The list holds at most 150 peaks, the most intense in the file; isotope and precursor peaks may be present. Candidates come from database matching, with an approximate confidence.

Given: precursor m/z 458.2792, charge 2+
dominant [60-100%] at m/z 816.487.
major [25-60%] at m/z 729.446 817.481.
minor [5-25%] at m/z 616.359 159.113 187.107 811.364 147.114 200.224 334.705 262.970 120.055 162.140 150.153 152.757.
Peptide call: VSLEQLVK (0.99)
Mods: none; Chemical formula: C41H74N10O13; Bonds covered: 4 of 7; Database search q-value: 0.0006; From protein: UDP-N-acetylmuramoyl-tripeptide--D-alanyl-D-alanine ligase (murF, A0A2A5T9Z7); Position in protein: 4-11; Species: Eubacterium maltosivorans; Measured neutral mass: 914.544 Da; Order not fixed by the main ion series: E4-V7
Peak labels: y1 at 147.114, a2 at 159.113, b2 at 187.107, y5 at 616.359, y6 at 729.446, y7 at 816.487

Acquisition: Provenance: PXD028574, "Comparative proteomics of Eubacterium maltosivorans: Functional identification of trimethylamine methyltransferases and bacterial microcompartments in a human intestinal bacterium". In terms of species, the sample is from Eubacterium maltosivorans. Conditions of this sample: material: cells; medium: basal medium with 2.5 g/L peptone and 2.5 g/L yeast extract; time: late exponential phase. The digest was prepared with trypsin. Fragmentation was carried out by HCD, with Orbitrap Exploris 480 as the instrument.